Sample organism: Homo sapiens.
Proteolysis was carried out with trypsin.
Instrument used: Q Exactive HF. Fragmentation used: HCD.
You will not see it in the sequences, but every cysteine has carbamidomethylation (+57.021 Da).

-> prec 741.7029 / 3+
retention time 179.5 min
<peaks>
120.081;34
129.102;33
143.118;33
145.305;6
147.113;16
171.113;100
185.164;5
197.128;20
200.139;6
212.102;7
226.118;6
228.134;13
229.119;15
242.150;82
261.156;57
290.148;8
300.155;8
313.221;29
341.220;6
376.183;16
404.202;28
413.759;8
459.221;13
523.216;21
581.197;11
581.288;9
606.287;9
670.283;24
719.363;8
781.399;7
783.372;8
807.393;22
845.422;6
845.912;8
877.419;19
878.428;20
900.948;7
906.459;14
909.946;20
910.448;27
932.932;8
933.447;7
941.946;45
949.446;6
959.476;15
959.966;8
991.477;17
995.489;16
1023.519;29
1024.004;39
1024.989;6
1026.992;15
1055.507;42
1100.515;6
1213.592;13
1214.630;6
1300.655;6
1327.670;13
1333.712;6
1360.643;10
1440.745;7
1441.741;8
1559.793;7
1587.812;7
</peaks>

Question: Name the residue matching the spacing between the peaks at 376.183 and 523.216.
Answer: The spacing of 147.033 matches methionine (M) with oxidation, whose residue mass is 147.035.

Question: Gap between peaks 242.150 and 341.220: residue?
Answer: A residue mass of 99.068, that of valine (V), matches the observed gap of 99.070.

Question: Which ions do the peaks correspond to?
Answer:
  171.113 b2
  242.150 b3
  261.156 y2
  941.946 y15²⁺
  1055.507 y18²⁺
  120.081 immonium F
  129.102 y1-H2O
  143.118 a2
  313.221 a4
  910.448 y15-CH4SO²⁺ isotope
  670.283 y5
  523.216 y4
  909.946 y15-CH4SO²⁺
  877.419 y14²⁺
  991.477 y16²⁺
  147.113 y1
  376.183 y3
  229.119 int. VE
  959.476 y16-CH4SO²⁺
  1026.992 y17²⁺
  228.134 int. LN
  459.221 y4-CH4SO
  581.288 b6-H2O
  606.287 y5-CH4SO
  300.155 int. AVE
  783.372 y6
  932.932 y15-H2O²⁺
  1441.741 b13 isotope
  933.447 y15-NH3²⁺
  1440.745 b13
  341.220 b4
  845.422 y14-CH4SO²⁺
  200.139 int. LN-CO

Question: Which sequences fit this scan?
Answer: IGAVEEELNRVTELFM(+15.99)DNK
Probability correct: 99%
Lower-ranked matches: none in contention

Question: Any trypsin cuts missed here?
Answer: Yes; the enzyme missed 1, after R10.